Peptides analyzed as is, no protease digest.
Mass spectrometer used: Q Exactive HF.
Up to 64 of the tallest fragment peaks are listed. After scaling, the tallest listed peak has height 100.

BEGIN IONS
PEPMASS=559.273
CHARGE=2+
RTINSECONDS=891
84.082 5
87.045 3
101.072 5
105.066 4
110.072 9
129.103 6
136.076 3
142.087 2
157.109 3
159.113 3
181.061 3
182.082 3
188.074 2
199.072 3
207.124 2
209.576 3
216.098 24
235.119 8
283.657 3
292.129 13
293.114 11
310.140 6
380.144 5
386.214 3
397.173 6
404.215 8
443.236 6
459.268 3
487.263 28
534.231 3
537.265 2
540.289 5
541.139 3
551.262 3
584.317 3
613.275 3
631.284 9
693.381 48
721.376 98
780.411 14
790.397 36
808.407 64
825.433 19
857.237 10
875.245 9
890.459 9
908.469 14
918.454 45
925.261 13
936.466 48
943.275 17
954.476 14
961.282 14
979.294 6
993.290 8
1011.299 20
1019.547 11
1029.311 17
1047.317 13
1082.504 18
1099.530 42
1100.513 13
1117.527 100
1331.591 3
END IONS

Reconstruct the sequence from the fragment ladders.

For precursor m/z 559.273 and charge 2+: neutral mass 1116.531 Da.

The y ladder begins at 19.018 (water plus a proton) and is read from the C-terminus:
y1 182.082: +163.064 = Y
y2 310.140: +128.058 = Q
y3 397.173: +87.033 = S
y4 534.231: +137.058 = H
y5 631.284: +97.053 = P
Subtracting the last y ion from MH+: 486.25 = a stretch of undetermined residues

b ladder, starting at 1.007 for a proton, read from the N-terminus:
b ion 386.214: +385.207 = a stretch of undetermined residues
b ion 487.263: +101.049 = T
b ion 584.317: +97.054 = P
b ion 721.376: +137.059 = H
b ion 808.407: +87.031 = S
b ion 936.466: +128.059 = Q
MH+ less water exceeds the last b ion by 163.06, corresponding to Y

So far the sequence reads <385.207>TPHSQY, with masses in place of the unread parts.

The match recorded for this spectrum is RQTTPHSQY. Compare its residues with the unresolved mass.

385.207: RQT, 385.207 by calculation
Peptide mass: 1116.531 Da (calculated).

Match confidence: almost certain
What each peak is: 101.072 Imm-Q | 110.072 Imm-H | 136.076 Imm-Y | 182.082 y(1) | 207.124 int PH-CO | 216.098 int SQ | 235.119 int PH | 283.657 b(5)-H2O^2 | 292.129 y(2)-H2O | 293.114 y(2)-NH3 | 310.140 y(2) | 380.144 y(3)-NH3 | 386.214 b(3) | 397.173 y(3) | 459.268 a(4) | 487.263 b(4) | 534.231 y(4) | 584.317 b(5) | 613.275 y(5)-H2O | 631.284 y(5) | 693.381 a(6) | 721.376 b(6) | 780.411 a(7) | 790.397 b(7)-H2O | 808.407 b(7) | 908.469 a(8) | 918.454 b(8)-H2O | 936.466 b(8)